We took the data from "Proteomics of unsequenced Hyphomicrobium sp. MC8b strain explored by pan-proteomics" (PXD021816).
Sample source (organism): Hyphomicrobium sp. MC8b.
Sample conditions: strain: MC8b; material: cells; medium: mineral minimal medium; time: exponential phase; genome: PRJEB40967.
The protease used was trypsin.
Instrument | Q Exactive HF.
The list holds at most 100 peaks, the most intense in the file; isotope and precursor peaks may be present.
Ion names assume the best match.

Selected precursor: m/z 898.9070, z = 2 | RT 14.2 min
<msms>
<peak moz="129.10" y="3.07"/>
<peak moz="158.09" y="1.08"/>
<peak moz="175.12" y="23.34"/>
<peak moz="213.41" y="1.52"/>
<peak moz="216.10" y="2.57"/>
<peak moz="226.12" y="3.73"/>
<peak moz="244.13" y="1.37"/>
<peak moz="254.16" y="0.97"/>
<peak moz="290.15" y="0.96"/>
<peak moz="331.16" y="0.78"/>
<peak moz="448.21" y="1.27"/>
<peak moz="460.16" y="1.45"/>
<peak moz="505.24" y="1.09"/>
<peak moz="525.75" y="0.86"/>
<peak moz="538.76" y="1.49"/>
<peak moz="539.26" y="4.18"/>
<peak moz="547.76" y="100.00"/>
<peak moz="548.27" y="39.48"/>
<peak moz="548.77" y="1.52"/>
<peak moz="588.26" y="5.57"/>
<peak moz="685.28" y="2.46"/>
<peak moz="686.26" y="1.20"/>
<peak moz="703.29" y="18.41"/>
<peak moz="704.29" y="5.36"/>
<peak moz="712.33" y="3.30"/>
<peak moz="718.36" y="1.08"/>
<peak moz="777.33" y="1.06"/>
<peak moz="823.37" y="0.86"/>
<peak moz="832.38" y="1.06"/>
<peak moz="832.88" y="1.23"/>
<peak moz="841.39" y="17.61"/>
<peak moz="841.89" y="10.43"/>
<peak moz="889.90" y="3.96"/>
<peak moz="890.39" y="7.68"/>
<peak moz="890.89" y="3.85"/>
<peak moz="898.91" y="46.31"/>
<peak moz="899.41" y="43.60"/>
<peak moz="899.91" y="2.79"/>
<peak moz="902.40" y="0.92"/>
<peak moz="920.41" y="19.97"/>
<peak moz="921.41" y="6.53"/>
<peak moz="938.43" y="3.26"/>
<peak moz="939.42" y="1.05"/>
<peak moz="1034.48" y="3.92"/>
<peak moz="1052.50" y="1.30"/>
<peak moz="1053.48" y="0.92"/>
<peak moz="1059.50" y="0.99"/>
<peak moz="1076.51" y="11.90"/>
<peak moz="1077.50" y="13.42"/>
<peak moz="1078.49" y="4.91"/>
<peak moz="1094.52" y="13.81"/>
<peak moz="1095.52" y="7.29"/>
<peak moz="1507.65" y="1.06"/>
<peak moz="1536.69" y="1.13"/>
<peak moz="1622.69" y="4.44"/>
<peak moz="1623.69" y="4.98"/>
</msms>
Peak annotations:
y1	175.12
y2	290.15
y4	448.21
y6	712.33
y9	1094.52
y9^2+	547.76
y14^2+	841.39
b2	244.13
b3	331.16
b5	588.26
b6	703.29
b14	1622.69
y1-NH3	158.09
y9-H2O	1076.51
y9-NH3	1077.50
y9-H2O^2+	538.76
y9-NH3^2+	539.26
y14-H2O^2+	832.38
y14-NH3^2+	832.88
b2-H2O	226.12
b6-H2O	685.28
b6-NH3	686.26
b8-H2O	938.43
p-H2O^2+	889.90
p-NH3^2+	890.39
p^2+	898.91
internal SQ	216.10
internal PR	254.16
internal SQED	460.16
y9^2+ iso1	548.27
y9^2+ iso2	548.77
b6 iso1	704.29
y14^2+ iso1	841.89
p-NH3^2+ iso1	890.89
p^2+ iso1	899.41
p^2+ iso2	899.91
y9 iso1	1095.52
b14 iso1	1623.69
First choice: DKSQEDPRETYASDR [99%]
Mods: none | Calculated mass: 1795.7973 Da | Neutral mass: 1795.799 Da